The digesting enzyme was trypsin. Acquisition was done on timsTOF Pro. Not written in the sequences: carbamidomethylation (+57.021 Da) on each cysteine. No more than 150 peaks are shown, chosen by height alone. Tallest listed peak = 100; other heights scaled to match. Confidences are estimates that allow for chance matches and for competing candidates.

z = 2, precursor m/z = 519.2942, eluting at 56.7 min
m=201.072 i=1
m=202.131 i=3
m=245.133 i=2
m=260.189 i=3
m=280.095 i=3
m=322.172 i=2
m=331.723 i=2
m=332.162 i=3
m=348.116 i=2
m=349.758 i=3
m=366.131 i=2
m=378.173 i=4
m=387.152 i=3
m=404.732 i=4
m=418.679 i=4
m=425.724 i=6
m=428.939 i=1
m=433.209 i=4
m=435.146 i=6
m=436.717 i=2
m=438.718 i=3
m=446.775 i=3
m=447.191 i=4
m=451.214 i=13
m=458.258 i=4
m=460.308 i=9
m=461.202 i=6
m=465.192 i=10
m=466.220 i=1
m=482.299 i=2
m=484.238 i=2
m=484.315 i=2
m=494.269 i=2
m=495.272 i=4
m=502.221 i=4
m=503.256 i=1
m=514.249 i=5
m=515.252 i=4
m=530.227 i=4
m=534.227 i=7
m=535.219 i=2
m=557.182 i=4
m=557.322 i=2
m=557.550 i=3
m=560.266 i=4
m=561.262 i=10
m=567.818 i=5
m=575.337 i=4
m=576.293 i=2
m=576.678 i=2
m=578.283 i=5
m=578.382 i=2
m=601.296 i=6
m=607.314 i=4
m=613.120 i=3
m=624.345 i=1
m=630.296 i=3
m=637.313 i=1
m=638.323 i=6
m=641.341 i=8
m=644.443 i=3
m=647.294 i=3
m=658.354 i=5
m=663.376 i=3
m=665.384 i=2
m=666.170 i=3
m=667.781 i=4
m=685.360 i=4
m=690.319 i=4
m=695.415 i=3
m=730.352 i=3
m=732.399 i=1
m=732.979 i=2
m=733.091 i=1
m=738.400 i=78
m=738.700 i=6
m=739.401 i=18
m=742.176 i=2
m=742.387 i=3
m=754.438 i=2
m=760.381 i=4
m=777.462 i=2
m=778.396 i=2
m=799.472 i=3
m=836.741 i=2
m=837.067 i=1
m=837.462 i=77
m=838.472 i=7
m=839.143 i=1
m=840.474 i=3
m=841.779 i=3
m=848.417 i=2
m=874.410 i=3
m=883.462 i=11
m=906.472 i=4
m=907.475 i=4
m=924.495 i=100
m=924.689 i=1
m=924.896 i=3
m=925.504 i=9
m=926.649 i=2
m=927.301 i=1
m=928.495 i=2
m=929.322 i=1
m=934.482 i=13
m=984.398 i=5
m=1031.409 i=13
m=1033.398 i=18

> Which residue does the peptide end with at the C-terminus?
Lysine, i.e. K.

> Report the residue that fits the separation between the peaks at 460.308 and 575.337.
For a gap of 115.029, the match is aspartate (D), with residue mass 115.027.

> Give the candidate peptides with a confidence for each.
{"ISVYDSILK": "99%"}

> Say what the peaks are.
460.308 y4
575.337 y5
738.400 y6
837.462 y7
924.495 y8
578.283 b5
778.396 b7
557.322 y5-H2O
906.472 y8-H2O
560.266 b5-H2O
647.294 b6-H2O
760.381 b7-H2O
465.192 internal SVYD
739.401 y6 iso1
838.472 y7 iso1
907.475 y8-H2O iso1
925.504 y8 iso1